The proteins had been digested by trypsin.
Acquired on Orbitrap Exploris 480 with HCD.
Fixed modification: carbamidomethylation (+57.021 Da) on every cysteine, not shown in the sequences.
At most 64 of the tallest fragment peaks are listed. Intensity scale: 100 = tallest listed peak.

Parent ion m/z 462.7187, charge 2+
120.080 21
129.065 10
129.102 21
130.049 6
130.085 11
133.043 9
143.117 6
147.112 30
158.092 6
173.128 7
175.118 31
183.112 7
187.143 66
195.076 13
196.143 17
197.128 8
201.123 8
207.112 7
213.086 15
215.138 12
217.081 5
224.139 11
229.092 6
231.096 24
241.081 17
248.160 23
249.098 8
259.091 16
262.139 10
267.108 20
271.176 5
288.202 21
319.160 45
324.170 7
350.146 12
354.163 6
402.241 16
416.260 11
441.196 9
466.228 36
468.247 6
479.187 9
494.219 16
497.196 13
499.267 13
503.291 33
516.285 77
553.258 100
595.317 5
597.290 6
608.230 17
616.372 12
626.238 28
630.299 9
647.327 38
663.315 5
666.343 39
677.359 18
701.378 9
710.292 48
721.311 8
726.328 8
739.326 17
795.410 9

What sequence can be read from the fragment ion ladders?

With m/z 462.7187 and charge 2+, the precursor has a neutral mass of 923.423 Da.

Here is the y series, read from the C-terminus and starting from water plus a proton (19.018):
y1 147.112: +128.094 = K
y2 262.139: +115.027 = D
y3 319.160: +57.021 = G
y4 466.228: +147.068 = F
y5 553.258: +87.030 = S
y6 666.343: +113.085 = L/I
What is left from the last y ion to MH+: 258.09 = tentatively E + E

What the steps support is <gap 258.09>LSFGDK; they leave the rest open. L stands for leucine or isoleucine, which have the same mass.

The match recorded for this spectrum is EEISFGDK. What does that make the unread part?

EE weighs 258.085, for the gap of 258.09.
The peptide's calculated mass is 923.424 Da.

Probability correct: 99%
Marked peaks: [(120.080, "imm F"), (129.102, "y1-H2O"), (130.085, "y1-NH3"), (147.112, "y1"), (231.096, "a2"), (241.081, "b2-H2O"), (259.091, "b2"), (262.139, "y2"), (319.160, "y3"), (354.163, "b3-H2O"), (441.196, "b4-H2O"), (466.228, "y4"), (553.258, "y5"), (666.343, "y6")]